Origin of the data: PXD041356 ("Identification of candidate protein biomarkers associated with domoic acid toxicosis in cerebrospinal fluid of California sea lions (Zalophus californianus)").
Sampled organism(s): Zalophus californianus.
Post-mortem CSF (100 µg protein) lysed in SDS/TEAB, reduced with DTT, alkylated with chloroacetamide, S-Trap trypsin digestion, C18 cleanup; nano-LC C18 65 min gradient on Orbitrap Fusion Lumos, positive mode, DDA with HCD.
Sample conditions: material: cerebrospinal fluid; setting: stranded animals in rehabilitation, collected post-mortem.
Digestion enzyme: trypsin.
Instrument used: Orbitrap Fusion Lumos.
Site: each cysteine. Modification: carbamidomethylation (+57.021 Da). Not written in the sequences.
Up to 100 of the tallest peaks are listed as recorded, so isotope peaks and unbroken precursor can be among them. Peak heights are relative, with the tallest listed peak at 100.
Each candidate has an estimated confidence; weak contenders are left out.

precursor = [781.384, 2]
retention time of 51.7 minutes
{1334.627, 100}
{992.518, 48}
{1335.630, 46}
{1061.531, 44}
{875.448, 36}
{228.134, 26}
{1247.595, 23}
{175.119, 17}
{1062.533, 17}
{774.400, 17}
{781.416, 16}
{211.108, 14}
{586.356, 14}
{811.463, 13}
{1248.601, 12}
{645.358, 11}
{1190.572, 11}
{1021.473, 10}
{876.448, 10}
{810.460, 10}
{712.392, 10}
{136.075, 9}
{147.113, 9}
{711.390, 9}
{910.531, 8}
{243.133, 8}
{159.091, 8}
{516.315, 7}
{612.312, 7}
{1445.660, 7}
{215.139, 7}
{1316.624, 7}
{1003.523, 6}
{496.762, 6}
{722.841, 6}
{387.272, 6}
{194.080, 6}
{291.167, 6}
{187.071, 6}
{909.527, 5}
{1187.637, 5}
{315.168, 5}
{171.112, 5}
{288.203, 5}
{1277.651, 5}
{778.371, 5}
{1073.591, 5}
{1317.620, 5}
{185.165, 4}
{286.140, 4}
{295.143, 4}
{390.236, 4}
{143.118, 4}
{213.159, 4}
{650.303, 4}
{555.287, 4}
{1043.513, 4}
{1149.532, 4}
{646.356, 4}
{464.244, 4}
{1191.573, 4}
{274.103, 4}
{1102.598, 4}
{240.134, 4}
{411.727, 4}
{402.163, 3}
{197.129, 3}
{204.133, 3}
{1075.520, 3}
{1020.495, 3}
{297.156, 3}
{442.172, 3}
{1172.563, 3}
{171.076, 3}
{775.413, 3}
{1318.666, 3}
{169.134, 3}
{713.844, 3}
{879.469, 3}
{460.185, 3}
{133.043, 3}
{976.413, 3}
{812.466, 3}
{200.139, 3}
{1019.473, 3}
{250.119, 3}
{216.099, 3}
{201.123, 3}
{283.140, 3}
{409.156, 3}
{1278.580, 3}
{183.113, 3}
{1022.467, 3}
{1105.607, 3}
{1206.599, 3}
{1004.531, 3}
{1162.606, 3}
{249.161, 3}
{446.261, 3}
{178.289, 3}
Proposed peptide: VQSGEWTEEEVLR 99%
PTMs: none
Share of listed intensity explained: 58%
Bond coverage: 11 of 12
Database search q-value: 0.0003
Protein match: Calcyphosin (CAPS, A0A6J2CA09)
Protein positions: 130-142
Precursor neutral mass: 1560.753 Da
Order not fixed by the main ion series: V1-Q2
Explained peaks:
imm. W	159.091
y1	175.119
internal-VL-CO	185.165
internal-GE	187.071
a2	200.139
b2-NH3	211.108
internal-VL	213.159
internal-QS	216.099
b2	228.134
internal-SGE	274.103
y2	288.203
b3-H2O	297.156
b3	315.168
y3	387.272
internal-QSGE	402.163
internal-SGEW	460.185
y4	516.315
y5	645.358
y5 isotope	646.356
y12-H2O++	722.841
y6	774.400
y7	875.448
y7 isotope	876.448
y8-H2O	1043.513
y8	1061.531
y8 isotope	1062.533
y9-H2O	1172.563
y9	1190.572
y9 isotope	1191.573
y10	1247.595
y10 isotope	1248.601
y11-H2O	1316.624
y11-H2O isotope	1317.620
y11	1334.627
y11 isotope	1335.630
y12-NH3	1445.660